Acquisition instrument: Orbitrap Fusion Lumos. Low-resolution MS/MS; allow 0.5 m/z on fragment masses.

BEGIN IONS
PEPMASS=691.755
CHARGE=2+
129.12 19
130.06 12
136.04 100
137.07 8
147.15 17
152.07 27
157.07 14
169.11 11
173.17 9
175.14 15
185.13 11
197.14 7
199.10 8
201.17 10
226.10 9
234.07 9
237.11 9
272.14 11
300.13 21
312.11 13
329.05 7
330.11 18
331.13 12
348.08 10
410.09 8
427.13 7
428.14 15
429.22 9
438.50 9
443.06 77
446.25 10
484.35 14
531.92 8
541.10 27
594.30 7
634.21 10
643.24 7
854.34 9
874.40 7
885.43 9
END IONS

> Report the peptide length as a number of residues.
12 amino acid residues.

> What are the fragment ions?
129.12 [y1-H2O], 136.04 [imm. Y], 147.15 [y1], 157.07 [a2], 185.13 [b2], 272.14 [a3], 300.13 [b3], 446.25 [y4-H3PO4], 594.30 [b5], 634.21 [y6-H3PO4], 854.34 [y8-H3PO4]

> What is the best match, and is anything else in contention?
LADMYGGMDS(+79.97)DK
Confidence: confident, 99%